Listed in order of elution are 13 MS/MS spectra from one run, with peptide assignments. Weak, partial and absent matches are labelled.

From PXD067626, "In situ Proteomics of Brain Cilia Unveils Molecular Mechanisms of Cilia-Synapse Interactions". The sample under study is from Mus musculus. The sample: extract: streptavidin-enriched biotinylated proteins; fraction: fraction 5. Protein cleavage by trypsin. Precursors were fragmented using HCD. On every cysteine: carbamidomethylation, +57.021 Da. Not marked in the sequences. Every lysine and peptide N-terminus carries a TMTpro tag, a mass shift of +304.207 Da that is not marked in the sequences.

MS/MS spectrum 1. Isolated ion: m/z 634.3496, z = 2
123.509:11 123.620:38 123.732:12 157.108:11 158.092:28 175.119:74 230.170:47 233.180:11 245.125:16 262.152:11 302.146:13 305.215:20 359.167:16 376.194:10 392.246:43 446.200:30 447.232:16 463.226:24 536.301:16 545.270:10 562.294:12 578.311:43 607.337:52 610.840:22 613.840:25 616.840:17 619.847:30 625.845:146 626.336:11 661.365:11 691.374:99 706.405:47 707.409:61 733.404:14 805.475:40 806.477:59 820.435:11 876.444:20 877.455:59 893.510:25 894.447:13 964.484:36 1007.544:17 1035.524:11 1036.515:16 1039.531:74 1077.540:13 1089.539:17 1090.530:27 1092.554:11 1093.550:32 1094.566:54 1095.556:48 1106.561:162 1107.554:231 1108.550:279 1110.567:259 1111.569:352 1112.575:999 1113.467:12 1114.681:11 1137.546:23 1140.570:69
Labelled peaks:
mz,ion
157.108,y1-H2O
158.092,y1-NH3
175.119,y1
245.125,y2-NH3
262.152,y2
302.146,y3-NH3
305.215,cleaved tag
359.167,y4-NH3
376.194,y4
392.246,b1
446.200,y5-NH3
463.226,y5
536.301,b3
545.270,y6-NH3
562.294,y6
607.337,b4
661.365,y7
706.405,b5
805.475,b6
Candidate: SGSAVVSGGSR
Conf.: confident

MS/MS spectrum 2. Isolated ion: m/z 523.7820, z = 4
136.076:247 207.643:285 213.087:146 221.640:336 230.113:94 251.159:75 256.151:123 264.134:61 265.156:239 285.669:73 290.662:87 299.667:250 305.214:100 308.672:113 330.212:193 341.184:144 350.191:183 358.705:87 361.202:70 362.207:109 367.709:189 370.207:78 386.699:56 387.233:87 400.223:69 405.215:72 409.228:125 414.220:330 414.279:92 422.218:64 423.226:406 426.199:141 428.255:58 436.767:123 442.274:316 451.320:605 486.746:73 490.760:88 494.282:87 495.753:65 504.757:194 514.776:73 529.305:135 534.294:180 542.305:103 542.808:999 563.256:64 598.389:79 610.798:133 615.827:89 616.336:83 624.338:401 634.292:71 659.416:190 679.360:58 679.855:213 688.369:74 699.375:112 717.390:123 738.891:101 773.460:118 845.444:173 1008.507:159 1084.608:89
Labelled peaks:
mz,ion
136.076,immonium Y
213.087,internal PD
221.640,b1++
230.113,internal TQ
256.151,b2-H2O++
265.156,b2++
299.667,b3-H2O++
305.214,cleaved tag
308.672,b3++
330.212,y3++
350.191,b4-H2O++
362.207,y7+++
387.233,y4++
414.220,b5-H2O++
414.279,a1
422.218,internal VNHA
423.226,b5++
426.199,internal PDVN
428.255,y5-NH3++
436.767,y5++
442.274,b1
451.320,y1
494.282,y6++
495.753,b6-H2O++
504.757,b6++
529.305,b2
534.294,y7-NH3++
542.808,y7++
563.256,internal PDVNH
610.798,b8++
615.827,y8-NH3++
616.336,b3
624.338,y8++
634.292,internal PDVNHA
659.416,y3
679.360,y9-H2O++
679.855,y9-NH3++
688.369,y9++
699.375,b4-H2O
717.390,b4
738.891,y10++
773.460,y4
845.444,b5
1008.507,b6
1084.608,y7
Candidate: HSSTQYPDVNHAK
Conf.: confident

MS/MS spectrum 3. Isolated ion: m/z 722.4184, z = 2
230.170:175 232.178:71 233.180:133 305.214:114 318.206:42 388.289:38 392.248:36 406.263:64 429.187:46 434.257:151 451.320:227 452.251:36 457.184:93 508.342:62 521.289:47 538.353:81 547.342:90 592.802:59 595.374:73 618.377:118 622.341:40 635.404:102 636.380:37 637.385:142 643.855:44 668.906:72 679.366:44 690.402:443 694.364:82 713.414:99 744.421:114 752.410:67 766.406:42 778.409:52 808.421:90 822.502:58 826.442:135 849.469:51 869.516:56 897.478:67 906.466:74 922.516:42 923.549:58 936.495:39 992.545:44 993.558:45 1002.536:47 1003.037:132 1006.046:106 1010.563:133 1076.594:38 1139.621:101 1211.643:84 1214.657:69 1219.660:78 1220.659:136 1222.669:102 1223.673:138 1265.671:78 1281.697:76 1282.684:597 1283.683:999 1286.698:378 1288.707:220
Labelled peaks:
mz,ion
305.214,cleaved tag
392.248,b1
451.320,y1
508.342,y2
521.289,b2
595.374,y3
622.341,b3
679.366,b4
713.414,p-H2O++
822.502,y6
849.469,b6
923.549,y7
936.495,b7
Candidate: SETGGLSGK
Conf.: probable

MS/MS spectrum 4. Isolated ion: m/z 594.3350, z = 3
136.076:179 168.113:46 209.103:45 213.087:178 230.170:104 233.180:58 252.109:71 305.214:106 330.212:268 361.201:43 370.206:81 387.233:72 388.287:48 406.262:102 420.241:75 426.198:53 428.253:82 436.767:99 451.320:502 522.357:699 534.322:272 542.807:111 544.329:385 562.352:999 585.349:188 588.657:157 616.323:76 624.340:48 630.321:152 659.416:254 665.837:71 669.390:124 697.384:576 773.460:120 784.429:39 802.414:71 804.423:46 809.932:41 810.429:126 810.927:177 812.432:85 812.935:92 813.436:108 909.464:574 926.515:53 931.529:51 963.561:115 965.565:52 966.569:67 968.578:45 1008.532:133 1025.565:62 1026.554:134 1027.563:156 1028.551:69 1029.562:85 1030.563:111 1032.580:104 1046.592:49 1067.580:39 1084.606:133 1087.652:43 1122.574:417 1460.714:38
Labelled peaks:
mz,ion
136.076,immonium Y
209.103,internal HA
213.087,internal PD
252.109,internal NH
305.214,cleaved tag
330.212,y3++
387.233,y4++
406.262,b1
426.198,internal PDVN
428.253,y5-NH3++
436.767,y5++
451.320,y1
522.357,y2
534.322,b2
542.807,y7++
588.657,p-NH3+++
624.340,y8++
630.321,b8++
659.416,y3
665.837,b9++
669.390,a3
697.384,b3
773.460,y4
909.464,b5
1008.532,b6
1067.580,y7-NH3
1084.606,y7
1122.574,b7
Candidate: TQYPDVNHAK
Conf.: confident

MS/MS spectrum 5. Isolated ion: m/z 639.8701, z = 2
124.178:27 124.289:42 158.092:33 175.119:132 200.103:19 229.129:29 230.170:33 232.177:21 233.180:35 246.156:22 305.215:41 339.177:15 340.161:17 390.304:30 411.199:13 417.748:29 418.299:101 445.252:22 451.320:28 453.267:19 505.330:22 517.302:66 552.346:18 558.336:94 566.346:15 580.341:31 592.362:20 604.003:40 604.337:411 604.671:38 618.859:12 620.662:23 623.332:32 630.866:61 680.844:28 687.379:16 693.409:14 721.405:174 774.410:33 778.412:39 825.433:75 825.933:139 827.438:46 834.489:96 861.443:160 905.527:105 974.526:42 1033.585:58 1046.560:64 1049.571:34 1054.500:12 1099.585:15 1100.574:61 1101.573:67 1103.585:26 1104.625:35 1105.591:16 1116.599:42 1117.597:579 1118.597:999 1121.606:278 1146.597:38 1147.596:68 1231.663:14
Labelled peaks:
mz,ion
158.092,y1-NH3
175.119,y1
229.129,y2-NH3
246.156,y2
305.215,cleaved tag
390.304,a1
418.299,b1
445.252,y4
505.330,b2
558.336,y5
592.362,b3
630.866,p-H2O++
687.379,y6
693.409,a4
721.405,b4
774.410,y7
834.489,b5
861.443,y8
905.527,b6
1033.585,b7
1104.625,b8
Candidate: LSSELAQAR
Conf.: confident

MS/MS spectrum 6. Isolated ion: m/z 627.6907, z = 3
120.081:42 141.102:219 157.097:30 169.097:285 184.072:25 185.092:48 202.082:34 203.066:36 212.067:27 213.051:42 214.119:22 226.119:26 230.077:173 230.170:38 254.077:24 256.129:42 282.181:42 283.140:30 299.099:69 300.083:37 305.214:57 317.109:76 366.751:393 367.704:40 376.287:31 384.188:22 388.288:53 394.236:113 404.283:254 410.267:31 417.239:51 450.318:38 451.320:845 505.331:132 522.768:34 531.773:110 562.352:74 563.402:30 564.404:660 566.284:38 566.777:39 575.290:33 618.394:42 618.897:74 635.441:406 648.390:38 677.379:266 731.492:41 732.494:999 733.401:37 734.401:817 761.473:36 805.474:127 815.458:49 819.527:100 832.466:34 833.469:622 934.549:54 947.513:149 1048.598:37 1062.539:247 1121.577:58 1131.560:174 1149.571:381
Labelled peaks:
mz,ion
141.102,internal PA-CO
157.097,internal GV
169.097,internal PA
185.092,internal SP
202.082,internal ND-CO
203.066,internal DS
214.119,internal VN
230.077,internal ND
256.129,internal SPA
282.181,internal PAL
299.099,internal NDS-H2O
305.214,cleaved tag
317.109,internal NDS
366.751,y4++
376.287,a1
404.283,b1
410.267,y5++
451.320,y1
505.331,b2
562.352,b3
564.404,y2
635.441,y3
677.379,b4
732.494,y4
734.401,b5
805.474,a6
815.458,b6-H2O
819.527,y5
833.469,b6
934.549,y6
947.513,b7
1048.598,y7
1062.539,b8
1121.577,a9
1131.560,b9-H2O
1149.571,b9
Candidate: VTGDGVNDSPALK
Conf.: confident

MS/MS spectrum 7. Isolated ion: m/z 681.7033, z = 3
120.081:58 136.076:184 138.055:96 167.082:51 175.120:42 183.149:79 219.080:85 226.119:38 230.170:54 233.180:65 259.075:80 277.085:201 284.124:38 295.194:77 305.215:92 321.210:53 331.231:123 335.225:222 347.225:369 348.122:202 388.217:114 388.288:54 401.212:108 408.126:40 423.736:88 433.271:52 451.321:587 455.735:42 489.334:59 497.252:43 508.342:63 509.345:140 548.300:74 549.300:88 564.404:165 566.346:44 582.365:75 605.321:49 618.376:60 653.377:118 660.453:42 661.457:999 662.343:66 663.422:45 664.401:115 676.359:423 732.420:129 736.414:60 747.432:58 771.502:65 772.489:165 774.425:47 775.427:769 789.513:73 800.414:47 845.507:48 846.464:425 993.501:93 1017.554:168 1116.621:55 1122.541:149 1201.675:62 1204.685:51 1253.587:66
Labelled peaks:
mz,ion
219.080,internal AM(+15.99)
226.119,internal QP
259.075,internal M(+15.99)E-H2O
277.085,internal M(+15.99)E
305.215,cleaved tag
331.231,y3++
348.122,internal AM(+15.99)E
408.126,internal M(+15.99)EM
433.271,b1
451.321,y1
548.300,b2
549.300,b2 isotope
564.404,y2
605.321,b3
661.457,y3
676.359,b4
747.432,a5
771.502,y4-H2O
772.489,y4-NH3
775.427,b5
789.513,y4
846.464,b6
993.501,b7
1122.541,b8
1253.587,b9
Candidate: QDGAVAM(+15.99)EMQPLK with an M+1 precursor
Conf.: confident

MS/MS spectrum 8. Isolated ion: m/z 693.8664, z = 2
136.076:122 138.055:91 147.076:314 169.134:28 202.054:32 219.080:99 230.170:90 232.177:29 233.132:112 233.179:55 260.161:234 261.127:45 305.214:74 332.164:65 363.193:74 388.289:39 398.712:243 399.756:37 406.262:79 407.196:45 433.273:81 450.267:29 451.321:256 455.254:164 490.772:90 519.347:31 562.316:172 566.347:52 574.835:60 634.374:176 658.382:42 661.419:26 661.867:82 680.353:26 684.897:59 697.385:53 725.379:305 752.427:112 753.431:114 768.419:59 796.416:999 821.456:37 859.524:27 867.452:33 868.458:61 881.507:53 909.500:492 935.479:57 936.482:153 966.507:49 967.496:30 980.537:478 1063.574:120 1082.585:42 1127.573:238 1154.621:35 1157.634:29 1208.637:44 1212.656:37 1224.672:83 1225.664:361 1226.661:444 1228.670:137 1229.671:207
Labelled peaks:
mz,ion
136.076,immonium Y
147.076,y1
219.080,internal AM(+15.99)
233.132,internal M(+15.99)I-CO
260.161,y2
261.127,internal M(+15.99)I
305.214,cleaved tag
332.164,internal LAM(+15.99)
407.196,y3
433.273,b1
562.316,b2
661.867,p-CH4SO++
697.385,a3
725.379,b3
768.419,a4
796.416,b4
881.507,a5
909.500,b5
980.537,b6
1063.574,b7-CH4SO
1127.573,b7
Candidate: QEYALAM(+15.99)IQ
Conf.: confident

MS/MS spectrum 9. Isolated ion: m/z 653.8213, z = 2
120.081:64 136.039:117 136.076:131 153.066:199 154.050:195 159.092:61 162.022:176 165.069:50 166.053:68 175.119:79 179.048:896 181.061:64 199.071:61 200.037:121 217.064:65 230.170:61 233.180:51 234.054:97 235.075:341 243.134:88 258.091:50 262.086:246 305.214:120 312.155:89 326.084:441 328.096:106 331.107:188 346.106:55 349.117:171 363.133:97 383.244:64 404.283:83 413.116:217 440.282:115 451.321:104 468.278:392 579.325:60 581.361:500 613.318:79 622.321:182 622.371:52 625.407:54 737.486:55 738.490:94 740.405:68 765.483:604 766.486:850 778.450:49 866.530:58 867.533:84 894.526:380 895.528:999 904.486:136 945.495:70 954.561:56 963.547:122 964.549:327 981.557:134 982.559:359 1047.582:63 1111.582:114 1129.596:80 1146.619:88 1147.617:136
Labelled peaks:
mz,ion
136.076,immonium Y
179.048,y1
262.086,y2-CH4SO
305.214,cleaved tag
326.084,y2
349.117,y3-CH4SO
413.116,y3
440.282,a1
468.278,b1
581.361,b2
737.486,a4
765.483,b4
866.530,a5
894.526,b5
963.547,b6-H2O
981.557,b6
Candidate: YLALESM(+15.99)C
Conf.: confident

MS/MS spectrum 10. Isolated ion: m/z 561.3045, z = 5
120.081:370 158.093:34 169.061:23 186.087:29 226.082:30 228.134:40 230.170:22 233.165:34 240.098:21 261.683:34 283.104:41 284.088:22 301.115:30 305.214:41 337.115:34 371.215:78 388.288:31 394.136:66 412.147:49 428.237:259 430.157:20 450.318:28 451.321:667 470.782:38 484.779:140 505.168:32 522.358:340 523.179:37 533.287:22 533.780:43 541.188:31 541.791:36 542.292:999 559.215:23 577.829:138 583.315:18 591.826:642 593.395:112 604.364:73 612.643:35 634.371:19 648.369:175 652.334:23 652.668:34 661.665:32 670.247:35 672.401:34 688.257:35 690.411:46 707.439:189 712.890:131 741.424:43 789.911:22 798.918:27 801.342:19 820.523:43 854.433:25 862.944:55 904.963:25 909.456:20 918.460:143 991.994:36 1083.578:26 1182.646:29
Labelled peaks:
mz,ion
120.081,immonium F
158.093,internal NA-CO
186.087,internal NA
228.134,internal NI
261.683,y2++
284.088,internal EGN(-17.03)
305.214,cleaved tag
371.215,b4++
412.147,internal GN(-17.03)EQ
428.237,b5++
451.321,y1
484.779,b6++
522.358,y2
533.287,b7-H2O++
533.780,b7-NH3++
542.292,b7++
583.315,b8-NH3++
591.826,b8++
593.395,y3
604.364,b3
648.369,b9++
690.411,y4-NH3
707.439,y4
712.890,b10++
741.424,b4
789.911,b12++
820.523,y5
854.433,b13++
909.456,b14-H2O++
918.460,b14++
991.994,b15++
1083.578,b7
1182.646,b8
Candidate: LGEHNIDVLEGN(-17.03)EQFINAAK
Conf.: likely
Lower-ranked matches: LGEHNIDVLEGNEQ(-17.03)FINAAK (unlikely)

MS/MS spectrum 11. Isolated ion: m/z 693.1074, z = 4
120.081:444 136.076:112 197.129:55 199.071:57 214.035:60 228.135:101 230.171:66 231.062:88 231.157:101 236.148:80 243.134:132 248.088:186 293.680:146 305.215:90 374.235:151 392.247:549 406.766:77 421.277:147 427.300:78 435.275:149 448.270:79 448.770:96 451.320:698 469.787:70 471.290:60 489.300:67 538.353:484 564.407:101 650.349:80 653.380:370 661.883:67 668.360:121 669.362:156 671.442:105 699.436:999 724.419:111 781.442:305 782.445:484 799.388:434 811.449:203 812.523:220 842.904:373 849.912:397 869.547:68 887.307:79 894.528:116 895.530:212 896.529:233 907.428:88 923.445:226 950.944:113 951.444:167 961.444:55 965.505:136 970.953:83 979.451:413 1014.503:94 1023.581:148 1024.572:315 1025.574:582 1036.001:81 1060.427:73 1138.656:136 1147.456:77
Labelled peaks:
mz,ion
120.081,immonium F
136.076,immonium Y
305.215,cleaved tag
392.247,b1
451.320,y1
471.290,b2-H2O
489.300,b2
538.353,y2
653.380,y3
671.442,a4
699.436,b4
724.419,y4
799.388,y11++
811.449,y5
812.523,b5
842.904,y12++
869.547,b6
907.428,y13++
950.944,y14++
951.444,y14++ isotope
979.451,y15++
1036.001,y16++
Candidate: SPPLLGSESPYEDFLSADSK with a sodium ion in place of a proton (+21.982 Da); the site is not settled
Conf.: probable

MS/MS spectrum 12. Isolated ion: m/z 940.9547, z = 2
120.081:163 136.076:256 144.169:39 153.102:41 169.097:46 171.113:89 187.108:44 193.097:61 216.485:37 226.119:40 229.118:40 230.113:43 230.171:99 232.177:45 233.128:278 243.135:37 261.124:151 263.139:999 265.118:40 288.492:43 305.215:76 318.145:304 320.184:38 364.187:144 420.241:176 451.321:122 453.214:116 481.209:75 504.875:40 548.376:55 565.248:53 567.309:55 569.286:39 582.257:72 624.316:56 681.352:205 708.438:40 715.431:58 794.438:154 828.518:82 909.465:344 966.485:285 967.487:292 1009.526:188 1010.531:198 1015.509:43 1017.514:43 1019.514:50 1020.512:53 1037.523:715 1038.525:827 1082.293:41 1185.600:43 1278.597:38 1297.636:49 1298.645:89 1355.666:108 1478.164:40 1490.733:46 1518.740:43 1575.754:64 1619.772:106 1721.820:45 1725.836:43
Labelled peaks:
mz,ion
120.081,immonium F
136.076,immonium Y
169.097,internal AP
226.119,internal GAP
229.118,internal LD
233.128,internal PY-CO
261.124,internal PY
263.139,y2
265.118,internal YT
305.215,cleaved tag
318.145,internal PYG
364.187,y3
420.241,b1
481.209,internal PYGY
567.309,b2
582.257,internal PYGYT
681.352,b3
794.438,b4
909.465,b5
966.485,b6
967.487,b6 isotope
1009.526,a7
1010.531,a7 isotope
1019.514,b7-H2O
1020.512,b7-H2O isotope
1037.523,b7
1038.525,b7 isotope
1297.636,b9
Candidate: DFNLDGAPYGYTPF
Conf.: confident

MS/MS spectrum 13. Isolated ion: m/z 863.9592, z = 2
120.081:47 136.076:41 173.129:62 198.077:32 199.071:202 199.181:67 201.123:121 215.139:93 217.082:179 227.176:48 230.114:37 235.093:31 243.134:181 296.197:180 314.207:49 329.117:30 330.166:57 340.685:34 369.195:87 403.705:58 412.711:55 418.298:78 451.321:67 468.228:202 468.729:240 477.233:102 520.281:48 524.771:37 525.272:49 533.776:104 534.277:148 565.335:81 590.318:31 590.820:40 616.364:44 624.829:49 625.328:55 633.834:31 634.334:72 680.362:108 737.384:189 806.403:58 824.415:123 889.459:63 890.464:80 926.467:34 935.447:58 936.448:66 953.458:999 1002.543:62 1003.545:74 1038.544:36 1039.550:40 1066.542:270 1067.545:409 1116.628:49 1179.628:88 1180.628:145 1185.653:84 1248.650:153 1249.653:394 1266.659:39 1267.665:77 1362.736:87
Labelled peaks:
mz,ion
217.082,y2-H2O
235.093,y2
296.197,internal ILS-H2O
314.207,internal ILS
330.166,y3-H2O
418.298,b1
565.335,b2
616.364,b3-CH4SO
680.362,b3
737.384,b4
806.403,b5-H2O
824.415,b5
889.459,b6-CH4SO
935.447,b6-H2O
936.448,b6-H2O isotope
953.458,b6
1002.543,b7-CH4SO
1003.545,b7-CH4SO isotope
1038.544,a7
1039.550,a7 isotope
1066.542,b7
1179.628,b8
1248.650,b9-H2O
1266.659,b9
Candidate: LM(+15.99)DGSEILSLLES
Conf.: confident